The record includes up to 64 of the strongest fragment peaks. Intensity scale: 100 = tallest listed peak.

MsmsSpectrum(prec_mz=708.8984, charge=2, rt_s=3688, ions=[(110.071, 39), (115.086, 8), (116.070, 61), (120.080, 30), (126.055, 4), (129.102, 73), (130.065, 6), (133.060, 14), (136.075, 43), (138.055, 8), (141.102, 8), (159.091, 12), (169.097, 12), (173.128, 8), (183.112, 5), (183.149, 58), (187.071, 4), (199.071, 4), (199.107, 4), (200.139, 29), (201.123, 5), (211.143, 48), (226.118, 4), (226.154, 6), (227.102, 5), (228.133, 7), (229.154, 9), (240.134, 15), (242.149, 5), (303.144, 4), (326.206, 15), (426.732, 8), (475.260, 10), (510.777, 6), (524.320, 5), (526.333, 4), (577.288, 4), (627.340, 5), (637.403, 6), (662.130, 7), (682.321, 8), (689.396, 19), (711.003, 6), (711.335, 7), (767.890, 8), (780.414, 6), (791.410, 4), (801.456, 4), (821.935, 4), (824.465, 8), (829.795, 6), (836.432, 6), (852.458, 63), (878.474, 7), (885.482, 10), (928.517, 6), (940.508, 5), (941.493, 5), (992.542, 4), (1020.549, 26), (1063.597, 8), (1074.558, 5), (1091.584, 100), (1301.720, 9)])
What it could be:
- KGVIQYYPAAPLP	99%
Monoisotopic mass: 1415.7813 Da
Intensity explained: 51%
Protein: Galactokinase (GALK1, P51570)
Residues: 111-123
Measured neutral mass: 1415.782 Da
Residues the ladder does not order: K1-Q5
What each peak is: y_1 at 116.070, y_2 at 229.154, y_3 at 326.206, b_5 at 526.333, b_6 at 689.396, b_7 at 852.458, b_7 2+ at 426.732, b_8 2+ at 475.260, b_9 at 1020.549, b_9 2+ at 510.777, b_10 at 1091.584, b_12 at 1301.720, y_2-H2O at 211.143, b_2-NH3 at 169.097, b_10-NH3 at 1074.558, a_7 at 824.465, a_10 at 1063.597, internal PAA at 240.134, internal IQ at 242.149, imm Y at 136.075

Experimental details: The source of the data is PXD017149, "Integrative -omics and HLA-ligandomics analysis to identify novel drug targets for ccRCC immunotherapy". Species: Homo sapiens. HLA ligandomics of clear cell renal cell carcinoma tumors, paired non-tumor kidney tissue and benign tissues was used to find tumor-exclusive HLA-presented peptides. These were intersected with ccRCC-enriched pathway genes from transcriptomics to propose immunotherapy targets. Experimental condition: material: tumor tissue; clinical group: clear cell renal cell carcinoma; extract: HLA class II peptides (Tü39 and L243 immunoprecipitation). No protease was used to prepare these peptides. Measured on LTQ Orbitrap (HCD).